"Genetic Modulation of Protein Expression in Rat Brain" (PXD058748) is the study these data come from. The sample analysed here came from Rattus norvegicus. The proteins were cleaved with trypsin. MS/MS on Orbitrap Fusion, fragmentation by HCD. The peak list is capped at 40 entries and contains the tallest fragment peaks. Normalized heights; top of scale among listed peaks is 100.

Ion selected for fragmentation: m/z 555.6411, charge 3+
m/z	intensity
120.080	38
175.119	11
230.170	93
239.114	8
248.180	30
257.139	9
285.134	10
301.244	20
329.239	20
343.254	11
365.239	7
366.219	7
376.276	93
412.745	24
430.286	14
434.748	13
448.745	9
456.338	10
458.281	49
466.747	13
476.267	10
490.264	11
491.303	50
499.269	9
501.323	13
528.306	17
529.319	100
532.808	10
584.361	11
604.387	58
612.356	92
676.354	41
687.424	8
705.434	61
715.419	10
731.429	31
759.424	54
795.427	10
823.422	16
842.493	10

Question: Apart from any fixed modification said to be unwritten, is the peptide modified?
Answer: Yes, modified as follows: a TMT 6/10/11-plex tag on the N-terminus, oxidation on M4 and a TMT 6/10/11-plex tag on K10.

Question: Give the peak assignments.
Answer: y1 = 376.276, y2 = 491.303, y3 = 604.387, y4 = 705.434, y5 = 842.493, b1 = 329.239, b2 = 458.281, b3 = 529.319, b4 = 676.354, b5 = 823.422, y4-18 = 687.424, y5-18^2+ = 412.745, b4-64 = 612.356, b5-64 = 759.424, a1 = 301.244, a2 = 430.286, a3 = 501.323, a5 = 795.427, internal HT = 239.114, internal FH-28 = 257.139, internal FH = 285.134, internal FHTL = 499.269, immonium F = 120.080, tag ion = 230.170

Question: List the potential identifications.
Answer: (tmt)-VEAM(ox)FHTLDK(tmt), very high

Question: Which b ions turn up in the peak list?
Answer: b1, b2, b3, b4 and b5.

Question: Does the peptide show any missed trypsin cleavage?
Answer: No missed cleavages.

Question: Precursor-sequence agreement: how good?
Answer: Theoretical m/z 555.6409; mass error +0.3 ppm.

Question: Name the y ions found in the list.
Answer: y1, y2, y3, y4 and y5.